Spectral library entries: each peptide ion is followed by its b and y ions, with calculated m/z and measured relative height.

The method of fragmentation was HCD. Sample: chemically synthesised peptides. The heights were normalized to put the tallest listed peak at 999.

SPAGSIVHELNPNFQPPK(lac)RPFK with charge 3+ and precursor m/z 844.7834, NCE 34
BEGIN PEAKS
147.113 15 "y1"
185.092 17 "b2"
256.129 10 "b3"
313.151 14 "b4"
391.234 7 "y3"
400.183 6 "b5"
422.756 6 "y6++"
471.282 36 "y7++"
513.267 5 "b6"
553.285 5 "b11++"
658.833 6 "b13++"
714.393 10 "y11++"
732.367 13 "b14++"
749.394 7 "b8"
796.397 6 "b15++"
844.504 999 "y6"
878.437 9 "b9"
941.557 151 "y7"
961.008 7 "y15++"
991.521 19 "b10"
1010.542 6 "y16++"
1069.615 12 "y8"
1105.564 40 "b11"
1174.629 7 "y20++"
1216.684 10 "y9"
1427.779 9 "y11"
1463.728 7 "b14"
END PEAKS

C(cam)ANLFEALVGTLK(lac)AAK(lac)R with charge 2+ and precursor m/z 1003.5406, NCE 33
BEGIN PEAKS
175.119 692 "y1"
375.235 82 "y2"
446.272 78 "y3"
517.309 156 "y4"
717.425 124 "y5"
830.509 57 "y6"
931.557 129 "y7"
988.579 999 "y8"
1087.647 460 "y9"
1200.731 355 "y10"
1271.768 338 "y11"
1400.811 368 "y12"
1547.879 331 "y13"
1660.963 43 "y14"
END PEAKS

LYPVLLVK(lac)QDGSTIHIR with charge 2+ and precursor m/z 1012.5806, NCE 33
BEGIN PEAKS
175.119 458 "y1"
277.155 230 "b2"
288.203 127 "y2"
374.207 190 "b3"
425.262 271 "y3"
473.276 139 "b4"
538.346 62 "y4"
586.360 145 "b5"
699.444 122 "b6"
726.426 86 "y6"
776.446 63 "y13++"
783.447 764 "y7"
874.507 124 "y15++"
898.474 403 "y8"
1026.533 617 "y9"
1226.649 999 "y10"
1325.717 793 "y11"
1438.801 669 "y12"
1551.885 230 "y13"
1748.006 200 "y15"
END PEAKS

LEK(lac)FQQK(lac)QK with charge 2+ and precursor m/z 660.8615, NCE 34
BEGIN PEAKS
147.113 320 "y1"
243.134 292 "b2"
275.171 248 "y2"
443.250 502 "b3"
475.287 484 "y3"
539.798 115 "y7++"
603.346 397 "y4"
731.405 400 "y5"
878.473 999 "y6"
1078.589 570 "y7"
1207.632 81 "y8"
END PEAKS

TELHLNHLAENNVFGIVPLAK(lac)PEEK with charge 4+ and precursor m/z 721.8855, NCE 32
BEGIN PEAKS
147.113 406 "y1"
203.103 49 "y3++"
276.155 204 "y2"
351.687 44 "y5++"
405.198 8 "y3"
492.274 573 "y8++"
495.920 44 "b13+++"
500.289 57 "y13+++"
502.251 491 "y4"
538.303 133 "y14+++"
541.808 64 "y9++"
594.325 174 "b5"
598.350 21 "y10++"
636.820 192 "b11++"
693.842 939 "b12++"
702.367 350 "y5"
728.392 59 "b20+++"
743.376 361 "b13++"
773.404 333 "y6"
816.910 133 "b14++"
845.421 487 "b15++"
845.426 487 "b7"
886.488 114 "y7"
901.963 20 "b16++"
928.494 108 "y16++"
928.496 108 "y24+++"
951.497 77 "b17++"
958.510 999 "b8"
983.541 827 "y8"
1020.554 51 "y18++"
1082.609 28 "y9"
1158.590 80 "b10"
1195.693 21 "y10"
1386.676 57 "b12"
1485.745 27 "b13"
1689.834 13 "b15"
END PEAKS

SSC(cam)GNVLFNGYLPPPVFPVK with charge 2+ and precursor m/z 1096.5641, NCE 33
BEGIN PEAKS
147.113 59 "y1"
246.181 21 "y2"
335.102 10 "b3"
343.234 184 "y3"
392.123 12 "b4"
490.302 154 "y4"
506.166 56 "b5"
589.371 8 "y5"
605.235 122 "b6"
686.424 93 "y6"
718.319 35 "b7"
783.476 274 "y7"
880.529 999 "y8"
979.430 9 "b9"
993.613 120 "y9"
1036.452 13 "b10"
1156.677 11 "y10"
1213.698 82 "y11"
1327.741 86 "y12"
1474.809 93 "y13"
1587.893 47 "y14"
END PEAKS